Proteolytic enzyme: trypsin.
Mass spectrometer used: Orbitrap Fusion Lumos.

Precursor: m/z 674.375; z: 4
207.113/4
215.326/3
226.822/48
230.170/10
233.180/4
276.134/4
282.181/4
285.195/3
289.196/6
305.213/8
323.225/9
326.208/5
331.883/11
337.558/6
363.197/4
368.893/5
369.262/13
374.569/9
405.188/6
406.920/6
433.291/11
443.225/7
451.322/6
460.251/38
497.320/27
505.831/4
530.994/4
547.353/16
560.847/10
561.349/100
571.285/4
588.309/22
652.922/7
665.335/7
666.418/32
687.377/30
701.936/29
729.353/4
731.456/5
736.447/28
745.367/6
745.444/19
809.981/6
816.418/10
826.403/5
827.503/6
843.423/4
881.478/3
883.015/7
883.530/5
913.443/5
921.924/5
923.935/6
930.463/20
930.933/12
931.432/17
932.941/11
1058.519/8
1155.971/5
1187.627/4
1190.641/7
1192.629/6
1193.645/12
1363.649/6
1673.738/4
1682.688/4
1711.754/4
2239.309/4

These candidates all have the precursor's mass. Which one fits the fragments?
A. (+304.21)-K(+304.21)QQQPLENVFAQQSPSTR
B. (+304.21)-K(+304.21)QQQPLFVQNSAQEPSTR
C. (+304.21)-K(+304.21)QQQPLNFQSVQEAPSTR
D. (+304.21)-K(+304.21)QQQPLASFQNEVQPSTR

D, peptide (+304.21)-K(+304.21)QQQPLASFQNEVQPSTR. Compare the matched b and y ions: 8 for A, 8 for B, 8 for C and 15 for D.

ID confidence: 99%
Matched peaks: 561.349 = b4++, 460.251 = y4, 666.418 = b6++, 687.377 = y6, 701.936 = b7++, 736.447 = b8-H2O++, 497.320 = b3++, 588.309 = y5, 930.463 = y8, 369.262 = b1++, 433.291 = b2++, 816.418 = y7, 1058.519 = y9, 305.213 = tag ion, 443.225 = y4-NH3, 883.015 = b10++, 1363.649 = y12, 809.981 = b9-H2O++, 913.443 = y8-NH3, 363.197 = y3, 276.134 = int FQ, 282.181 = int PLA, 571.285 = y5-NH3